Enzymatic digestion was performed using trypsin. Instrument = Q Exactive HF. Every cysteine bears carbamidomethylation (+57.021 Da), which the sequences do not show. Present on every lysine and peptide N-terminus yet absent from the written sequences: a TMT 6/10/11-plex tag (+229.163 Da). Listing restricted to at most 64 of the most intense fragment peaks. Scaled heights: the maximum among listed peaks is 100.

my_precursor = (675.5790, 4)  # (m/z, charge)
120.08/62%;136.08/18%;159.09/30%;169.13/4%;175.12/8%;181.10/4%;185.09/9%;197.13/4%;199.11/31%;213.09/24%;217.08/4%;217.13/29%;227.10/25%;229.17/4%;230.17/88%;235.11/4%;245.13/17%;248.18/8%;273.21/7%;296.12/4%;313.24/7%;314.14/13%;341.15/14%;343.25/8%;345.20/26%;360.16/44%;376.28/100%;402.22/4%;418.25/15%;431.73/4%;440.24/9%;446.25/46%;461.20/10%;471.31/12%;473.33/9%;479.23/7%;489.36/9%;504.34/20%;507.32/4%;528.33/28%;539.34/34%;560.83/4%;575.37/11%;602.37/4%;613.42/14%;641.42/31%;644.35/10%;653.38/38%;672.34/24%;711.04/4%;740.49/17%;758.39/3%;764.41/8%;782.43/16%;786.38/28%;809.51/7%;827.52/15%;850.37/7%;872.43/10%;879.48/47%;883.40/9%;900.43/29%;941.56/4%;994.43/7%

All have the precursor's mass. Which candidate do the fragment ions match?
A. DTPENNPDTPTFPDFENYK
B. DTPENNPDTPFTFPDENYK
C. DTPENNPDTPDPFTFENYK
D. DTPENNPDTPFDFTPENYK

(D)

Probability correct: 0.99
Matched peaks:
376.28 → y1
539.34 → y2
653.38 → y3
782.43 → y4
879.48 → y5
440.24 → y5²⁺
345.20 → b1
446.25 → b2
672.34 → b4
786.38 → b5
900.43 → b6
764.41 → y4-H2O
431.73 → y5-NH3²⁺
883.40 → b6-NH3
418.25 → a2
644.35 → a4
758.39 → a5
872.43 → a6
181.10 → internal TP-H2O
185.09 → internal PD-CO
199.11 → internal TP
213.09 → internal PD
217.08 → internal DT
217.13 → internal PF-CO
227.10 → internal PE
245.13 → internal PF
296.12 → internal PDT-H2O
314.14 → internal PDT
341.15 → internal PEN
360.16 → internal PFD
461.20 → internal DTPF
120.08 → imm F
136.08 → imm Y
230.17 → whole tag